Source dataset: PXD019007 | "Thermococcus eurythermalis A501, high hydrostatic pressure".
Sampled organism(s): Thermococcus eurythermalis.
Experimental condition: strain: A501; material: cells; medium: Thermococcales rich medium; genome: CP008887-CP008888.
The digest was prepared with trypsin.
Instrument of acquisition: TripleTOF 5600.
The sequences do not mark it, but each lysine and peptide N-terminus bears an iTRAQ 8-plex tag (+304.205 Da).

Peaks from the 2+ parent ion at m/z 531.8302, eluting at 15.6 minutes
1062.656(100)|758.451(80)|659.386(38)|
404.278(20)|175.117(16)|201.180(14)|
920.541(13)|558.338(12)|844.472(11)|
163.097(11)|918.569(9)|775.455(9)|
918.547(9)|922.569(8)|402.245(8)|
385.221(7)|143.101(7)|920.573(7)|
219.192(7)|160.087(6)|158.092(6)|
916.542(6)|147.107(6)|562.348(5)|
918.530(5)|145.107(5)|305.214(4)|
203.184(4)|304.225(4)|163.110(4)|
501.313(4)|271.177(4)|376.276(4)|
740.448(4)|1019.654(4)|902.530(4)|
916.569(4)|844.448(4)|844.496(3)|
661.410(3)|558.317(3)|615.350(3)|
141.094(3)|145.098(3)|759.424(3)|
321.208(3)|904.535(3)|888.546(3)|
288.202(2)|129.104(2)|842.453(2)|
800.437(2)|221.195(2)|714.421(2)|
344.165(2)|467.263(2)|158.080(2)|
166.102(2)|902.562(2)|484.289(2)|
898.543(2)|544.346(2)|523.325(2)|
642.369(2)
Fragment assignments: 175.117 is y1 +R; 288.202 is y2 +L; 402.245 is y4 +GG; 501.313 is y5 +V; 558.338 is y6 +G; 659.386 is y7 +T; 404.278 is b1 +V; 562.348 is b3 +TG; 661.410 is b4 +V; 775.455 is b6 +GG; 888.546 is b7 +L; 158.092 is y1-17; 271.177 is y2-17; 385.221 is y4-17; 484.289 is y5-17; 642.369 is y7-17; 544.346 is b3-18; 523.325 is p-17^2+; 1062.656 is p; 305.214 is whole tag
Candidate: VTGVGGLR
Confidence in the match: high, 99%
Modifications: only the fixed ones
Formula: C39[13C]7H83N14[15N]O13
Theoretical neutral mass: 1061.6500 Da
Bond coverage: 6 of 7
Source protein: CRISPR-associated protein Cmr4 (TEU_10785, A0A097QWC1)
Residues: 246-253